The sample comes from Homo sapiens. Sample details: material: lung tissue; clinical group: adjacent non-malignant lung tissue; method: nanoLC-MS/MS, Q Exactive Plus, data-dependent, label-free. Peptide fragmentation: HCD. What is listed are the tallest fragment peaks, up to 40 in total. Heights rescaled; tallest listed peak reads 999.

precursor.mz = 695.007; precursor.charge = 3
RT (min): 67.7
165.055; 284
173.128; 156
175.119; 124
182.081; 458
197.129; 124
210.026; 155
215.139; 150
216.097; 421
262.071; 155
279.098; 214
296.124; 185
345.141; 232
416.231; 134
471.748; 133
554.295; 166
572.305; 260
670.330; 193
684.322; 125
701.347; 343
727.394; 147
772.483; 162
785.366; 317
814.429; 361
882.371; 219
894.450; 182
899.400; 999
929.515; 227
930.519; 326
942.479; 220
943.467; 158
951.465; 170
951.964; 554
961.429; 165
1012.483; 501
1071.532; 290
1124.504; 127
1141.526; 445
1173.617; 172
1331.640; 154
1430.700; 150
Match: TNEKVELQELNDRFANY, near certain, 99%
Molecular formula: C90H139N25O32; Calculated mass: 2082.0018 Da; Intensity explained: 62%; Precursor neutral mass: 2081.999 Da; Order not fixed by the main ion series: T1-N2, K4-V5, N11-D12, R13-A15
Identified fragments: 182.081 = y1+; 216.097 = b2+; 279.098 = y2-NH3+; 296.124 = y2+; 345.141 = b3+; 471.748 = b8++; 554.295 = b5-H2O+; 572.305 = b5+; 670.330 = y5+; 684.322 = b6-NH3+; 701.347 = b6+; 814.429 = b7+; 882.371 = y7-NH3+; 894.450 = b15++; 899.400 = y7+; 942.479 = b8+; 951.465 = b16++; 1012.483 = y8+; 1071.532 = b9+; 1124.504 = y9-NH3+; 1141.526 = y9+